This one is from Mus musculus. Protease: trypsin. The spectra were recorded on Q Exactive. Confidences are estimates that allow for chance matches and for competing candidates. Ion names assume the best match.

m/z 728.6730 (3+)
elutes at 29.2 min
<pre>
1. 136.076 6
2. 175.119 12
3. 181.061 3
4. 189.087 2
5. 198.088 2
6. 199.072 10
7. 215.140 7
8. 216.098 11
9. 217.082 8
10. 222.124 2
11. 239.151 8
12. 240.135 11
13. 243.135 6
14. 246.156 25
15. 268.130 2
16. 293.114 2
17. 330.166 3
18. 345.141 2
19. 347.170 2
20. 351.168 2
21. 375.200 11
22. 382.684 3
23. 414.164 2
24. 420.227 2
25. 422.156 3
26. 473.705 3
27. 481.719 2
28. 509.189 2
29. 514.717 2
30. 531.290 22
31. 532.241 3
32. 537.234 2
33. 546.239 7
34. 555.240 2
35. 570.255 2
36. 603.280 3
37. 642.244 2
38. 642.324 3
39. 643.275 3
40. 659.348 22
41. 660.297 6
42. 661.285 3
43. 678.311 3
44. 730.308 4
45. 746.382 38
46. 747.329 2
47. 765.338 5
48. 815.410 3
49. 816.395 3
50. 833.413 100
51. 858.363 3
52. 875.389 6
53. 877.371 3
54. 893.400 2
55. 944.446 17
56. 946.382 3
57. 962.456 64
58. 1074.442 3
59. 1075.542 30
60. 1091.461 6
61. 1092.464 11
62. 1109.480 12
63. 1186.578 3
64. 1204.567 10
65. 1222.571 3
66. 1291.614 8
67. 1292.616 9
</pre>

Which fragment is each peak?
y1	175.119
y2	246.156
y3	375.200
y4	531.290
y5	659.348
y6	746.382
y7	833.413
y8	962.456
y9	1075.542
y11	1291.614
b3	420.227
b5	678.311
b6	765.338
b7	893.400
b9	1109.480
b9++	555.240
b10	1222.571
y5-NH3	642.324
y7-H2O	815.410
y8-H2O	944.446
y10-H2O	1186.578
b2-H2O	239.151
b2-NH3	240.135
b4-NH3	532.241
b5-H2O	660.297
b5-NH3	661.285
b6-H2O	747.329
b7-H2O	875.389
b8-H2O++	481.719
b9-H2O	1091.461
b9-H2O++	546.239
int(ES-CO)	189.087
int(SQ-H2O)	198.088
int(ES-H2O)	199.072
int(EL-CO)	215.140
int(SQ)	216.098
int(ES)	217.082
int(EL)	243.135
int(YE)	293.114
int(SEL)	330.166
int(ESQ)	345.141
int(YEE)	422.156
int(YEES)	509.189
imm. Y	136.076
y11 13C	1292.616

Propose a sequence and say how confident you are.
QKYEESQSELESSQK[+27.9949]EAR, probability 0.90